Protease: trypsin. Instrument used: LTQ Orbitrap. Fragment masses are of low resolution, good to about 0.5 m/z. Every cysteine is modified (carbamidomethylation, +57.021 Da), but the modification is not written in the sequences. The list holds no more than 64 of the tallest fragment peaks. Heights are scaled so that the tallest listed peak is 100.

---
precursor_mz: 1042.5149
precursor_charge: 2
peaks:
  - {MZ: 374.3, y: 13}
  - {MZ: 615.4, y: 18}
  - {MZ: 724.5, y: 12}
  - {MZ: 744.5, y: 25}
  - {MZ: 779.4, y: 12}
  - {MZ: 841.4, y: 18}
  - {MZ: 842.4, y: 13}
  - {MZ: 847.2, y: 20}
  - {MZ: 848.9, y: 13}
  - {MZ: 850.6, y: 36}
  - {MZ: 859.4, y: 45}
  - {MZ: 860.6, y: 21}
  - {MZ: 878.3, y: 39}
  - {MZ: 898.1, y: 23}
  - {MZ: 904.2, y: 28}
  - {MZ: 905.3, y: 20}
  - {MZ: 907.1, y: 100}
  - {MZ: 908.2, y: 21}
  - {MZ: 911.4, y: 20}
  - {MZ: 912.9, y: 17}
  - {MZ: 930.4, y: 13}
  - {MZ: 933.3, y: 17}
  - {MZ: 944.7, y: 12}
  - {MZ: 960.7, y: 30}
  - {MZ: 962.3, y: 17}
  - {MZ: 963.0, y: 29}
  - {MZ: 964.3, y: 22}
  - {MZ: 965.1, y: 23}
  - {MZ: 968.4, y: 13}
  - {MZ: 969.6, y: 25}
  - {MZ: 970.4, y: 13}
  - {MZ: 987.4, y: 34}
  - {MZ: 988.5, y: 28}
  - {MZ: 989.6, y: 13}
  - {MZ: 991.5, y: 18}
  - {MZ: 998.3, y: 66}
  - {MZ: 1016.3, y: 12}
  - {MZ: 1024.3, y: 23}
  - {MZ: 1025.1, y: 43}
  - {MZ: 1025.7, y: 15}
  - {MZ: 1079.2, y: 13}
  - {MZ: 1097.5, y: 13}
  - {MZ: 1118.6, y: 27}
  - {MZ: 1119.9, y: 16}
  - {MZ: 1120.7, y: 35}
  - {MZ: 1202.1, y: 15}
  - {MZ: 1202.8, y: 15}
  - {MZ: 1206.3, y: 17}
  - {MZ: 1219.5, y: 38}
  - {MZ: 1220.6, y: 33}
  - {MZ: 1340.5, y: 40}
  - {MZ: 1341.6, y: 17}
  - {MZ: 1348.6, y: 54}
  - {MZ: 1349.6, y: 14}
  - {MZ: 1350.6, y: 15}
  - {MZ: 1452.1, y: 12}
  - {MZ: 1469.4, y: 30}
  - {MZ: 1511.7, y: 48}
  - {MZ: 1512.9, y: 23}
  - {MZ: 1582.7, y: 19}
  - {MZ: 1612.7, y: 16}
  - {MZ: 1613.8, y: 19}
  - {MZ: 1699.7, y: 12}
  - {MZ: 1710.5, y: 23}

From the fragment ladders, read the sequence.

The precursor ion at m/z 1042.5149 carries charge 2+, so its neutral mass is 2083.015 Da.

We read the y series from the C-terminus, starting from water plus a proton (19.018):
y(n) 374.3: +355.3 = residues left unassigned
y(n) 615.4: +241.1 = a gap that fits K/Q + L/I (order open)
y(n) 744.5: +129.1 = E
y(n) 859.4: +114.9 = D
y(n) 987.4: +128.0 = K/Q
y(n) 1118.6: +131.2 = M
y(n) 1219.5: +100.9 = T
y(n) 1348.6: +129.1 = E
y(n) 1511.7: +163.1 = Y
y(n) 1612.7: +101.0 = T
y(n) 1699.7: +87.0 = S
Last y -> MH+ (whole peptide): 384.3 = residues left unassigned

b ladder, starting at 1.007 for a proton, read from the N-terminus:
b(n) 1097.5: +1096.5 = residues left unassigned
b(n) 1340.5: +243.0 = a gap that fits D + K/Q, or E + N, or G + W, or R + S (order open)
b(n) 1469.4: +128.9 = E
b(n) 1582.7: +113.3 = L/I
b(n) 1710.5: +127.8 = K/Q
Last b -> MH+ - H2O (whole peptide): 355.5 = residues left unassigned

The steps fix <384.3>STYETM(K/Q)DEL(K/Q)<355.3>, where a mass stands for residues that they leave open. Mass does not tell L from I, so L stands for either.

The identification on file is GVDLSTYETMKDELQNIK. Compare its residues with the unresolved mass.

384.3 Da is GVDL, whose residues add up to 384.201.
355.3 Da is NIK, whose residues add up to 355.222.
Its calculated mass is 2083.014 Da, and the precursor gives 2083.015.

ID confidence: 99%
Matched peaks:
y15++: 907.1
y11: 1348.6
y12: 1511.7
y7: 859.4
b12: 1340.5
y10: 1219.5
y14++: 850.6
y8: 987.4
y10 13C: 1220.6
b13: 1469.4
y9: 1118.6
y6: 744.5
b17++ or y8-H2O: 969.6
y12 13C: 1512.9
b15: 1710.5
y7 13C: 860.6
b8-H2O: 847.2
b14: 1582.7
y13 13C: 1613.8
y7-H2O or y14-H2O++: 841.4
y5: 615.4
b12 13C: 1341.6
b16++: 912.9
y13: 1612.7
y11 13C: 1349.6
y3: 374.3
b10: 1097.5
y14: 1699.7